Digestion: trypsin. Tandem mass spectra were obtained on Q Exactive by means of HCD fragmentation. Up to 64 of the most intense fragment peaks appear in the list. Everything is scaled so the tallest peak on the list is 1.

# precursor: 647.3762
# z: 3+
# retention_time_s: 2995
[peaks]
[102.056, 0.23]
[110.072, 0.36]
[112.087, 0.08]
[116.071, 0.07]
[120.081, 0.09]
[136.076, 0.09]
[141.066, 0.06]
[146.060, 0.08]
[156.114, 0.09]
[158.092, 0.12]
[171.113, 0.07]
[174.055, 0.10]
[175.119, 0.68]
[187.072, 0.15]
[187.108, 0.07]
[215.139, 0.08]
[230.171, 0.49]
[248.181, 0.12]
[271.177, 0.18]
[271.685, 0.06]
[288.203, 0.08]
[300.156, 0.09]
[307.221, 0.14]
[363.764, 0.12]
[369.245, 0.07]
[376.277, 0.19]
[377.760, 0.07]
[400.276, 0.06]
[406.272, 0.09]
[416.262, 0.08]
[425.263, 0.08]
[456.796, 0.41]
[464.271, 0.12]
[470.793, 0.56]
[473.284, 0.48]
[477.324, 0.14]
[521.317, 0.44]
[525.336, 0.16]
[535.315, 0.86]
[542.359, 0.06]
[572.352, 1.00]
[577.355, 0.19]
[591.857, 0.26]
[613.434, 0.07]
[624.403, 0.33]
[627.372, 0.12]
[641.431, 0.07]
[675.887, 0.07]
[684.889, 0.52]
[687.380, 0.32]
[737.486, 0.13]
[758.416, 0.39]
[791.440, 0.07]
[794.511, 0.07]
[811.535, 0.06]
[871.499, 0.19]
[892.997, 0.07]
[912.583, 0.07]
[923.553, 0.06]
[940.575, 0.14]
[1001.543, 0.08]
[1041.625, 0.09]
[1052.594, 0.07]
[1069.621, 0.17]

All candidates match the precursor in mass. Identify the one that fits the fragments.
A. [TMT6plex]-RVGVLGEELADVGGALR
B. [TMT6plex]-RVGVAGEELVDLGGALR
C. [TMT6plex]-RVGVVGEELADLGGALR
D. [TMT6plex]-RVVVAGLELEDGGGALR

A - [TMT6plex]-RVGVLGEELADVGGALR.

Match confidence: 99%
Fragment ions: 175.119 y1; 288.203 y2; 416.262 y4; 473.284 y5; 572.352 y6; 687.380 y7; 758.416 y8; 871.499 y9; 542.359 b3; 271.685 b3^2; 641.431 b4; 377.760 b5^2; 811.535 b6; 406.272 b6^2; 940.575 b7; 470.793 b7^2; 1069.621 b8; 535.315 b8^2; 591.857 b9^2; 627.372 b10^2; 684.889 b11^2; 791.440 b14^2; 158.092 y1-NH3; 271.177 y2-NH3; 525.336 b3-NH3; 624.403 b4-NH3; 737.486 b5-NH3; 369.245 b5-NH3^2; 794.511 b6-NH3; 923.553 b7-NH3; 1052.594 b8-NH3; 675.887 b11-H2O^2; 613.434 a4; 912.583 a7; 1041.625 a8; 171.113 LG internal; 187.072 GE internal; 300.156 LGE internal; 102.056 E immonium; 112.087 R-NH3 immonium; 230.171 whole tag